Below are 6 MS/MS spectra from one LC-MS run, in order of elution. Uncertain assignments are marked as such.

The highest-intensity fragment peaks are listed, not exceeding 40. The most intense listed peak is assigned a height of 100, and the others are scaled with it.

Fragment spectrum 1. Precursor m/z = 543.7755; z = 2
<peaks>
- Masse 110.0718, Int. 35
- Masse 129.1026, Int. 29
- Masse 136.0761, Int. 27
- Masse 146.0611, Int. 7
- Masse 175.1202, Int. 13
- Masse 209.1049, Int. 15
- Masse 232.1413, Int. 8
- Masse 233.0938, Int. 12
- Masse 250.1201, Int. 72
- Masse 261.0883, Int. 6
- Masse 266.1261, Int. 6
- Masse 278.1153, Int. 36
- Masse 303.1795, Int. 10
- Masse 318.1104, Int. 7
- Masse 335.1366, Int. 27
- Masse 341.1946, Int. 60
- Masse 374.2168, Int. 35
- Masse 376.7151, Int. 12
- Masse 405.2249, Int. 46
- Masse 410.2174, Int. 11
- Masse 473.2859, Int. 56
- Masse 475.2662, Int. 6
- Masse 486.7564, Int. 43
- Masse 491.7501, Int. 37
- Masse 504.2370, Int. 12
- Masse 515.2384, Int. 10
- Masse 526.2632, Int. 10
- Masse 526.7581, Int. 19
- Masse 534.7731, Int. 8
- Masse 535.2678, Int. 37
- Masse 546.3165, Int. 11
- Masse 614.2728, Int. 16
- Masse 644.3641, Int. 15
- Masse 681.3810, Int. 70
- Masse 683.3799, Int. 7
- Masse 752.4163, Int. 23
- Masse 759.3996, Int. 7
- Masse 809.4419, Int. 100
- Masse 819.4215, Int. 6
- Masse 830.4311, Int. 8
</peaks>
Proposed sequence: NYGAHAVAAGR 0.99
Monoisotopic mass: 1085.5366 Da; Cleavages seen: 9 of 10; Source protein: FMN-binding glutamate synthase family protein (C3Y92_08075, A0A4P6HPT4); Neutral mass: 1085.536 Da
Ions assigned:
<peaks>
- Masse 110.0718, Int. 35 [imm. H]
- Masse 129.1026, Int. 29 [n/a]
- Masse 136.0761, Int. 27 [imm. Y]
- Masse 146.0611, Int. 7 [n/a]
- Masse 175.1202, Int. 13 [y1+]
- Masse 209.1049, Int. 15 [int. AH]
- Masse 232.1413, Int. 8 [y2+]
- Masse 233.0938, Int. 12 [n/a]
- Masse 250.1201, Int. 72 [a2+]
- Masse 261.0883, Int. 6 [b2-NH3+]
- Masse 266.1261, Int. 6 [int. GAH]
- Masse 278.1153, Int. 36 [b2+]
- Masse 303.1795, Int. 10 [y3+]
- Masse 318.1104, Int. 7 [b3-NH3+]
- Masse 335.1366, Int. 27 [b3+]
- Masse 341.1946, Int. 60 [y7++]
- Masse 374.2168, Int. 35 [y4+]
- Masse 376.7151, Int. 12 [y8++]
- Masse 405.2249, Int. 46 [y9++]
- Masse 410.2174, Int. 11 [n/a]
- Masse 473.2859, Int. 56 [y5+]
- Masse 475.2662, Int. 6 [n/a]
- Masse 486.7564, Int. 43 [y10++]
- Masse 491.7501, Int. 37 [n/a]
- Masse 504.2370, Int. 12 [n/a]
- Masse 515.2384, Int. 10 [n/a]
- Masse 526.2632, Int. 10 [n/a]
- Masse 526.7581, Int. 19 [n/a]
- Masse 534.7731, Int. 8 [parent-H2O++]
- Masse 535.2678, Int. 37 [parent-NH3++]
- Masse 546.3165, Int. 11 [n/a]
- Masse 614.2728, Int. 16 [b6+]
- Masse 644.3641, Int. 15 [n/a]
- Masse 681.3810, Int. 70 [y7+]
- Masse 683.3799, Int. 7 [n/a]
- Masse 752.4163, Int. 23 [y8+]
- Masse 759.3996, Int. 7 [n/a]
- Masse 809.4419, Int. 100 [y9+]
- Masse 819.4215, Int. 6 [n/a]
- Masse 830.4311, Int. 8 [n/a]
</peaks>

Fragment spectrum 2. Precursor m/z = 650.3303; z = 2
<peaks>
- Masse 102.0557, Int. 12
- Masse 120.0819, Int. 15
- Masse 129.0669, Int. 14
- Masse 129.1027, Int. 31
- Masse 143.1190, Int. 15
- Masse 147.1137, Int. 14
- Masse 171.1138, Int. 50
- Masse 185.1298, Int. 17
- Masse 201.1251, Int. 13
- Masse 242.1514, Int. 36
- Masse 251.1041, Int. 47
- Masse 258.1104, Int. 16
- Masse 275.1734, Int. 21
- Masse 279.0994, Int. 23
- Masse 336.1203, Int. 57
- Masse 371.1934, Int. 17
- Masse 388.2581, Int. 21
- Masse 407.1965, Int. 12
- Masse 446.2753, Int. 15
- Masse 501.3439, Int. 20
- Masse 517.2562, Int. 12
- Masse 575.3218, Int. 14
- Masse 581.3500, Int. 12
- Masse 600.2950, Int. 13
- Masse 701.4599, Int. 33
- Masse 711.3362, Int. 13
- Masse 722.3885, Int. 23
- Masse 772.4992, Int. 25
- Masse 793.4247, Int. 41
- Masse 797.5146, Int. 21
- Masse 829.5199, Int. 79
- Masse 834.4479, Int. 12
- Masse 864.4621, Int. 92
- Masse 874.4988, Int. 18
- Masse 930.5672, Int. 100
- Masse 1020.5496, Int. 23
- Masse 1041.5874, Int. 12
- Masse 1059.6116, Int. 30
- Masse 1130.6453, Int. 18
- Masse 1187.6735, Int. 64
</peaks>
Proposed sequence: DYGVAAFEGLTR picked at isotope +1 0.99
Monoisotopic mass: 1297.6303 Da; Cleavages seen: 7 of 11; Source protein: Transcription-repair-coupling factor (mfd, A0A4P6HK71); Neutral mass: 1298.646 Da (M+1 peak)
Ions assigned:
<peaks>
- Masse 102.0557, Int. 12 [imm. E]
- Masse 120.0819, Int. 15 [imm. F]
- Masse 129.0669, Int. 14 [n/a]
- Masse 129.1027, Int. 31 [n/a]
- Masse 143.1190, Int. 15 [n/a]
- Masse 147.1137, Int. 14 [n/a]
- Masse 171.1138, Int. 50 [n/a]
- Masse 185.1298, Int. 17 [n/a]
- Masse 201.1251, Int. 13 [n/a]
- Masse 242.1514, Int. 36 [int. VAA]
- Masse 251.1041, Int. 47 [a2+]
- Masse 258.1104, Int. 16 [n/a]
- Masse 275.1734, Int. 21 [n/a]
- Masse 279.0994, Int. 23 [b2+]
- Masse 336.1203, Int. 57 [b3+]
- Masse 371.1934, Int. 17 [n/a]
- Masse 388.2581, Int. 21 [n/a]
- Masse 407.1965, Int. 12 [n/a]
- Masse 446.2753, Int. 15 [y4+]
- Masse 501.3439, Int. 20 [n/a]
- Masse 517.2562, Int. 12 [n/a]
- Masse 575.3218, Int. 14 [y5+]
- Masse 581.3500, Int. 12 [n/a]
- Masse 600.2950, Int. 13 [n/a]
- Masse 701.4599, Int. 33 [n/a]
- Masse 711.3362, Int. 13 [n/a]
- Masse 722.3885, Int. 23 [y6+]
- Masse 772.4992, Int. 25 [n/a]
- Masse 793.4247, Int. 41 [y7+]
- Masse 797.5146, Int. 21 [n/a]
- Masse 829.5199, Int. 79 [n/a]
- Masse 834.4479, Int. 12 [n/a]
- Masse 864.4621, Int. 92 [y8+]
- Masse 874.4988, Int. 18 [n/a]
- Masse 930.5672, Int. 100 [n/a]
- Masse 1020.5496, Int. 23 [y10+]
- Masse 1041.5874, Int. 12 [n/a]
- Masse 1059.6116, Int. 30 [n/a]
- Masse 1130.6453, Int. 18 [n/a]
- Masse 1187.6735, Int. 64 [n/a]
</peaks>

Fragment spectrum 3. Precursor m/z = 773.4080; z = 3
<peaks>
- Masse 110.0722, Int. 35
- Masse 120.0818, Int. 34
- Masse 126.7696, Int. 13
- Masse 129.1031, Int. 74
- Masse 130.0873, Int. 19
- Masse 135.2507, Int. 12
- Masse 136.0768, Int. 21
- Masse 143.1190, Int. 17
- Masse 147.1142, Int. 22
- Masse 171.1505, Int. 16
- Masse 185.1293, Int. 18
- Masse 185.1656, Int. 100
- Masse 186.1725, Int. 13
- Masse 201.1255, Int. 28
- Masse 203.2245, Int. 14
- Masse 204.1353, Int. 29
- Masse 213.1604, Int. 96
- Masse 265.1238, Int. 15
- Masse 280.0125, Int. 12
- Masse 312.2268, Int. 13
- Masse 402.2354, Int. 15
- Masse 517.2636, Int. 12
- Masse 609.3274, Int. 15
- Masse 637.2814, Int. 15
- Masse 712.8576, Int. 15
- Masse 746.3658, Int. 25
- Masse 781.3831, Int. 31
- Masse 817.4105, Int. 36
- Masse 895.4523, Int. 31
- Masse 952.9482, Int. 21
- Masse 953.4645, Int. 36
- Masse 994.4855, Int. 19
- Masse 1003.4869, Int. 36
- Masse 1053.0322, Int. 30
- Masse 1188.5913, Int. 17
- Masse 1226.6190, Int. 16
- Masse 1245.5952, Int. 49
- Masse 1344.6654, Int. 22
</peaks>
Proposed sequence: IVVTDGVAAFVGGHNVGDEYLGK picked at isotope +1 0.99
Monoisotopic mass: 2316.1750 Da; Cleavages seen: 14 of 22; Source protein: Cardiolipin synthase (cls, A0A4P6HL53); Neutral mass: 2317.202 Da (M+1 peak)
Ions assigned:
<peaks>
- Masse 110.0722, Int. 35 [imm. H]
- Masse 120.0818, Int. 34 [imm. F]
- Masse 126.7696, Int. 13 [n/a]
- Masse 129.1031, Int. 74 [y1-H2O+]
- Masse 130.0873, Int. 19 [y1-NH3+]
- Masse 135.2507, Int. 12 [n/a]
- Masse 136.0768, Int. 21 [imm. Y]
- Masse 143.1190, Int. 17 [n/a]
- Masse 147.1142, Int. 22 [y1+]
- Masse 171.1505, Int. 16 [n/a]
- Masse 185.1293, Int. 18 [n/a]
- Masse 185.1656, Int. 100 [a2+]
- Masse 186.1725, Int. 13 [n/a]
- Masse 201.1255, Int. 28 [int. VT]
- Masse 203.2245, Int. 14 [n/a]
- Masse 204.1353, Int. 29 [y2+]
- Masse 213.1604, Int. 96 [b2+]
- Masse 265.1238, Int. 15 [n/a]
- Masse 280.0125, Int. 12 [n/a]
- Masse 312.2268, Int. 13 [b3+]
- Masse 402.2354, Int. 15 [n/a]
- Masse 517.2636, Int. 12 [n/a]
- Masse 609.3274, Int. 15 [y5+]
- Masse 637.2814, Int. 15 [n/a]
- Masse 712.8576, Int. 15 [n/a]
- Masse 746.3658, Int. 25 [y14++]
- Masse 781.3831, Int. 31 [y7+]
- Masse 817.4105, Int. 36 [y16++]
- Masse 895.4523, Int. 31 [y18++]
- Masse 952.9482, Int. 21 [y19++]
- Masse 953.4645, Int. 36 [n/a]
- Masse 994.4855, Int. 19 [y9+]
- Masse 1003.4869, Int. 36 [y20++]
- Masse 1053.0322, Int. 30 [y21++]
- Masse 1188.5913, Int. 17 [y11+]
- Masse 1226.6190, Int. 16 [n/a]
- Masse 1245.5952, Int. 49 [y12+]
- Masse 1344.6654, Int. 22 [y13+]
</peaks>

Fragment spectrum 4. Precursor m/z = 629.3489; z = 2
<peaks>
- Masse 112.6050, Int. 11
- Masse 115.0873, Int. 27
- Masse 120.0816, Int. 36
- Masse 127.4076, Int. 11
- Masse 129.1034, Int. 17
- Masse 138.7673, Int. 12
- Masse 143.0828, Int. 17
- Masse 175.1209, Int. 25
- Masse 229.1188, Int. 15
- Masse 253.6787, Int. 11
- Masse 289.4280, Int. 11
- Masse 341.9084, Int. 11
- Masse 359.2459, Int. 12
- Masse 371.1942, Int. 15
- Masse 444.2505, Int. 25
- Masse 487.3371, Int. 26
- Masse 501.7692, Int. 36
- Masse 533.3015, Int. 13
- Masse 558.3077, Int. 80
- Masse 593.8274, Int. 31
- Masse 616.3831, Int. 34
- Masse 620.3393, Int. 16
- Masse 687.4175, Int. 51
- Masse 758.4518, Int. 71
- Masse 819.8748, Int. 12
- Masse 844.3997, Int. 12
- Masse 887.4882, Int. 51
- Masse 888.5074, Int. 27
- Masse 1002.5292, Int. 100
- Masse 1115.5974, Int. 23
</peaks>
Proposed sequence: AALDEAAEKLAR 0.99
Monoisotopic mass: 1256.6725 Da; Cleavages seen: 10 of 11; Source protein: Bacteriocin (C3Y92_07770, A0A4P6HJ62); Neutral mass: 1256.683 Da
Ions assigned:
<peaks>
- Masse 112.6050, Int. 11 [n/a]
- Masse 115.0873, Int. 27 [a2+]
- Masse 120.0816, Int. 36 [n/a]
- Masse 127.4076, Int. 11 [n/a]
- Masse 129.1034, Int. 17 [n/a]
- Masse 138.7673, Int. 12 [n/a]
- Masse 143.0828, Int. 17 [b2+]
- Masse 175.1209, Int. 25 [y1+]
- Masse 229.1188, Int. 15 [int. LD]
- Masse 253.6787, Int. 11 [n/a]
- Masse 289.4280, Int. 11 [n/a]
- Masse 341.9084, Int. 11 [n/a]
- Masse 359.2459, Int. 12 [y3+]
- Masse 371.1942, Int. 15 [b4+]
- Masse 444.2505, Int. 25 [y8++]
- Masse 487.3371, Int. 26 [y4+]
- Masse 501.7692, Int. 36 [y9++]
- Masse 533.3015, Int. 13 [n/a]
- Masse 558.3077, Int. 80 [y10++]
- Masse 593.8274, Int. 31 [y11++]
- Masse 616.3831, Int. 34 [y5+]
- Masse 620.3393, Int. 16 [parent-H2O++]
- Masse 687.4175, Int. 51 [y6+]
- Masse 758.4518, Int. 71 [y7+]
- Masse 819.8748, Int. 12 [n/a]
- Masse 844.3997, Int. 12 [n/a]
- Masse 887.4882, Int. 51 [y8+]
- Masse 888.5074, Int. 27 [n/a]
- Masse 1002.5292, Int. 100 [y9+]
- Masse 1115.5974, Int. 23 [y10+]
</peaks>

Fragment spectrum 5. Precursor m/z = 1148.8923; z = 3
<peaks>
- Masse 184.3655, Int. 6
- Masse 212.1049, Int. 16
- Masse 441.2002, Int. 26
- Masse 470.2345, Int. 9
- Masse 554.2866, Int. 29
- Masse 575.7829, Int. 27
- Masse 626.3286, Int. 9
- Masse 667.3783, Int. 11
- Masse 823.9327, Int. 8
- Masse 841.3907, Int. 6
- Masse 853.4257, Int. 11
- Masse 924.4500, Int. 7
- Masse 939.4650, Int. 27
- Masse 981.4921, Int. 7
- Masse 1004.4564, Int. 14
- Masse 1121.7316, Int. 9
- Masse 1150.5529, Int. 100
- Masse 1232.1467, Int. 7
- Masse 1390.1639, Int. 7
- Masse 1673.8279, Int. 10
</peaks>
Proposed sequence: QITDLLDAAGM[Oxidation]KYHVYDETIPNPTDENVHK picked at isotope +1 0.35 / QITDLLDAAGMKYH[Oxidation]VYDETIPNPTDENVHK picked at isotope +1 0.15 / Q[Deamidated]ITDLLDAAGM[Oxidation]KYHVYDETIPNPTDENVHK 0.10
Neutral mass: 3443.655 Da (M+1 peak)
Ions assigned (top candidate):
<peaks>
- Masse 184.3655, Int. 6 [n/a]
- Masse 212.1049, Int. 16 [int. PN]
- Masse 441.2002, Int. 26 [b4-NH3+]
- Masse 470.2345, Int. 9 [y8++]
- Masse 554.2866, Int. 29 [b5-NH3+]
- Masse 575.7829, Int. 27 [y10++]
- Masse 626.3286, Int. 9 [y5+]
- Masse 667.3783, Int. 11 [b6-NH3+]
- Masse 823.9327, Int. 8 [n/a]
- Masse 841.3907, Int. 6 [n/a]
- Masse 853.4257, Int. 11 [b8-NH3+]
- Masse 924.4500, Int. 7 [n/a]
- Masse 939.4650, Int. 27 [y8+]
- Masse 981.4921, Int. 7 [b10-NH3+]
- Masse 1004.4564, Int. 14 [n/a]
- Masse 1121.7316, Int. 9 [n/a]
- Masse 1150.5529, Int. 100 [y10+]
- Masse 1232.1467, Int. 7 [n/a]
- Masse 1390.1639, Int. 7 [n/a]
- Masse 1673.8279, Int. 10 [n/a]
</peaks>

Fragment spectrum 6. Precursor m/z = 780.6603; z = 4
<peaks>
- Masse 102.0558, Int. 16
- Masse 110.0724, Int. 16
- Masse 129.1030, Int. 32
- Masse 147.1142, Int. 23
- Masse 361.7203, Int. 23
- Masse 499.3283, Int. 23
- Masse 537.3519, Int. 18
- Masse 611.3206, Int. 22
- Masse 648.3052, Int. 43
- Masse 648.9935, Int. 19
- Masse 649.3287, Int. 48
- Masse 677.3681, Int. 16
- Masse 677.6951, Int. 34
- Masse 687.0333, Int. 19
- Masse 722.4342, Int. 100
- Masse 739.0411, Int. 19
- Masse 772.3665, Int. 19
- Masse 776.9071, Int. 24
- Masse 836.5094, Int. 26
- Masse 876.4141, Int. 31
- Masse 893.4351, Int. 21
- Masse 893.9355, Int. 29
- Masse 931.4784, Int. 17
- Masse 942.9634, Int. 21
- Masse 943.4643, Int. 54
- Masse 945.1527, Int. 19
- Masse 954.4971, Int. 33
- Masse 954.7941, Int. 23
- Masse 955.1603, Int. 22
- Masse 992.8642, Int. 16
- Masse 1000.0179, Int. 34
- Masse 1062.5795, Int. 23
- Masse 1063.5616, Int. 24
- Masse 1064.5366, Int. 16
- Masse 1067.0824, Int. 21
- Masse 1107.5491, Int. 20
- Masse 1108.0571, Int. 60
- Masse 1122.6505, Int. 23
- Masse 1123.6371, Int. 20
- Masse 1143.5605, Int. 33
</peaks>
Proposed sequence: ARPIVANLASEIVIETDNLPMATYPAAIK and a calcium ion in place of two protons (+37.947 Da), position not fixed by the fragments 0.40
Neutral mass: 3118.612 Da
Ions assigned:
<peaks>
- Masse 102.0558, Int. 16 [imm. E]
- Masse 110.0724, Int. 16 [n/a]
- Masse 129.1030, Int. 32 [y1-H2O+]
- Masse 147.1142, Int. 23 [y1+]
- Masse 361.7203, Int. 23 [b7++]
- Masse 499.3283, Int. 23 [y5+]
- Masse 537.3519, Int. 18 [b5+]
- Masse 611.3206, Int. 22 [n/a]
- Masse 648.3052, Int. 43 [n/a]
- Masse 648.9935, Int. 19 [n/a]
- Masse 649.3287, Int. 48 [n/a]
- Masse 677.3681, Int. 16 [n/a]
- Masse 677.6951, Int. 34 [n/a]
- Masse 687.0333, Int. 19 [n/a]
- Masse 722.4342, Int. 100 [b7+]
- Masse 739.0411, Int. 19 [n/a]
- Masse 772.3665, Int. 19 [y14++]
- Masse 776.9071, Int. 24 [n/a]
- Masse 836.5094, Int. 26 [n/a]
- Masse 876.4141, Int. 31 [n/a]
- Masse 893.4351, Int. 21 [y16++]
- Masse 893.9355, Int. 29 [y16++ M+1]
- Masse 931.4784, Int. 17 [n/a]
- Masse 942.9634, Int. 21 [y17++]
- Masse 943.4643, Int. 54 [n/a]
- Masse 945.1527, Int. 19 [n/a]
- Masse 954.4971, Int. 33 [n/a]
- Masse 954.7941, Int. 23 [n/a]
- Masse 955.1603, Int. 22 [n/a]
- Masse 992.8642, Int. 16 [n/a]
- Masse 1000.0179, Int. 34 [n/a]
- Masse 1062.5795, Int. 23 [y10+]
- Masse 1063.5616, Int. 24 [n/a]
- Masse 1064.5366, Int. 16 [n/a]
- Masse 1067.0824, Int. 21 [n/a]
- Masse 1107.5491, Int. 20 [y20++]
- Masse 1108.0571, Int. 60 [n/a]
- Masse 1122.6505, Int. 23 [b11+]
- Masse 1123.6371, Int. 20 [n/a]
- Masse 1143.5605, Int. 33 [n/a]
</peaks>

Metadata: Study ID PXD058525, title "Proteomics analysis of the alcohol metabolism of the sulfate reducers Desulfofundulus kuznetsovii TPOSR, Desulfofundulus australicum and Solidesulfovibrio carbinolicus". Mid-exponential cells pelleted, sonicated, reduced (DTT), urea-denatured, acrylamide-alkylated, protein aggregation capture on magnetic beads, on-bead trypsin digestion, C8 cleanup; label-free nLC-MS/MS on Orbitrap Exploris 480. Sample conditions: material: cells; genotype: wild type; treatment: electron donor: methanol; dose: 20 mM; medium: sulfate basal medium with cobalt and vitamin B12; time: mid-exponential phase. Proteins were cut into peptides with trypsin. The peptide ions were fragmented by HCD; the mass spectrometer was Orbitrap Exploris 480.